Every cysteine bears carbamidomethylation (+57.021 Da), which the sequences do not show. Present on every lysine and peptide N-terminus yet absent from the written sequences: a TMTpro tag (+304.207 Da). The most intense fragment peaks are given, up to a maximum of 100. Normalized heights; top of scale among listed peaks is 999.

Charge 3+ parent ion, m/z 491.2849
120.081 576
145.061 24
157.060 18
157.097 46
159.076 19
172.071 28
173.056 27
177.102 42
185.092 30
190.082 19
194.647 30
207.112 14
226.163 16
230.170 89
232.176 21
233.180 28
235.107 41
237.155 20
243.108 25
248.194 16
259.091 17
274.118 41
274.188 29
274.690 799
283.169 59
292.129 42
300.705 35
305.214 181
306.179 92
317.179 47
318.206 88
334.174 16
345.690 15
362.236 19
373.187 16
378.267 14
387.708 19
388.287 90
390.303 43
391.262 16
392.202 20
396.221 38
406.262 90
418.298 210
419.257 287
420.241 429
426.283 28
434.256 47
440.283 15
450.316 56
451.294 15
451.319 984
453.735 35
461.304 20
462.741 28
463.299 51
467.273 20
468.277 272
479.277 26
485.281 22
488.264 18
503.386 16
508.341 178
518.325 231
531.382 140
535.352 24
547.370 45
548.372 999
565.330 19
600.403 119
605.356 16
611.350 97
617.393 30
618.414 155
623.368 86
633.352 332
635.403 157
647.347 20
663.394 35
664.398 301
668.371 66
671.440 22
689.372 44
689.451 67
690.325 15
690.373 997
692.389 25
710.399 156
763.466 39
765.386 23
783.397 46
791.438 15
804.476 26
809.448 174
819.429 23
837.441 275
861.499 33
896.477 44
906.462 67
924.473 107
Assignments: 120.08 immonium F | 145.06 internal DG-CO | 157.10 internal SP-CO | 173.06 internal DG | 185.09 internal SP | 207.11 internal FS-CO | 226.16 y1++ | 235.11 internal FS | 274.12 internal GFS-H2O | 274.69 y2++ | 292.13 internal GFS | 305.21 cleaved tag | 318.21 y3++ | 391.26 a1+ | 419.26 b1+ | 451.32 y1+ | 485.28 precursor-H2O+++ | 518.33 b2+ | 548.37 y2+ | 605.36 a3+ | 617.39 y3-H2O+ | 633.35 b3+ | 635.40 y3+ | 690.37 b4+ | 809.45 a5+ | 819.43 b5-H2O+ | 837.44 b5+ | 896.48 a6+ | 906.46 b6-H2O+ | 924.47 b6+
Peptide call: NVDGFSPK
Reliability: 99%
Other candidates: none
Modifications: only the fixed ones
Elemental formula: C54[13C]14H108N12[15N]4O19
Mass error: +0.1 ppm
Matched intensity: 62%
Backbone bonds with an ion: 7 of 7
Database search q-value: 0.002
Species: Homo sapiens
Precursor neutral mass: 1470.833 Da

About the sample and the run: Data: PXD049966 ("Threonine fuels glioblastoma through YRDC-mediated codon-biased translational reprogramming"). Sample: Homo sapiens. Sample details: strain: GSC456; material: glioblastoma stem cells; health: glioblastoma; fraction: 04. Digestion was done with trypsin. These are HCD spectra acquired on Orbitrap Fusion Lumos.